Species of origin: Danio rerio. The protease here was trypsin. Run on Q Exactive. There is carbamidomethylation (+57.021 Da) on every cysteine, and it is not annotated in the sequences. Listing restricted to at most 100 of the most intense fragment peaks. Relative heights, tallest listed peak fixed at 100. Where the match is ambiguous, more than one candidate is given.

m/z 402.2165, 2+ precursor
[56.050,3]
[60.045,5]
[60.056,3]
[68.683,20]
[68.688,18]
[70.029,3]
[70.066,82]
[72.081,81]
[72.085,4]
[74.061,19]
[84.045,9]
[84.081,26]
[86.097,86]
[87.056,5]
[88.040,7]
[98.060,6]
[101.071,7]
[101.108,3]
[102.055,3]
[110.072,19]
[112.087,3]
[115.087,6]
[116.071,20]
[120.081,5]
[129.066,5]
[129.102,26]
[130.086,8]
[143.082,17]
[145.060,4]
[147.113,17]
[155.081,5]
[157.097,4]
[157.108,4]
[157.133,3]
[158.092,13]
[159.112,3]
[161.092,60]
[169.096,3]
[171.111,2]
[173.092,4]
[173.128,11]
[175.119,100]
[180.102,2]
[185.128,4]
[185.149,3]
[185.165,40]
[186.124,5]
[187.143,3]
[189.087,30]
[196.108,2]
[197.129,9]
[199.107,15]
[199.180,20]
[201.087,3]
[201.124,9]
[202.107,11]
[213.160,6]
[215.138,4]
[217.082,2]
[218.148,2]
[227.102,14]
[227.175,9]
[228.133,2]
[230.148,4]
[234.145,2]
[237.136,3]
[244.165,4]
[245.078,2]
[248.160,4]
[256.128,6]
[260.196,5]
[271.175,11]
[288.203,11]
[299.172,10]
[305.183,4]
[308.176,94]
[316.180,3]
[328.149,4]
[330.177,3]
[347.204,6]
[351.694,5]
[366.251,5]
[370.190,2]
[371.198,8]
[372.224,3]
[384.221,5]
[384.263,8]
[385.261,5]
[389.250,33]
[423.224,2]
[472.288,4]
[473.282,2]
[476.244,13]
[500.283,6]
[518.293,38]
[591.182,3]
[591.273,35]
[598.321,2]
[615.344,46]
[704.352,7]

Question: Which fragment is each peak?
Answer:
* 175.12 = y1 +R
* 288.20 = y2 +L
* 389.25 = y3 +T
* 518.29 = y4 +E
* 615.34 = y5 +P
* 308.18 = y5^2+
* 351.69 = y6^2+ +S
* 189.09 = b2 +TS
* 157.11 = y1-H2O
* 158.09 = y1-NH3
* 271.18 = y2-NH3
* 372.22 = y3-NH3
* 500.28 = y4-H2O
* 598.32 = y5-NH3
* 299.17 = y5-H2O^2+
* 74.06 = a1
* 161.09 = a2
* 187.14 = internal TL-CO
* 197.13 = internal TL-H2O
* 199.11 = internal PE-CO
* 215.14 = internal TL
* 227.10 = internal PE
* 328.15 = internal PET
* 60.05 = immonium S
* 70.07 = immonium P
* 84.05 = immonium E-H2O
* 86.10 = immonium L/I
* 102.06 = immonium E
* 112.09 = immonium R-NH3

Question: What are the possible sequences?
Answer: TSPETLR - almost certain, 99%
Further peaks fit a co-eluting peptide: VLDETAR [z=2] - b2 213.16, y3 347.20, y4 476.24, y5 591.27, y6 704.35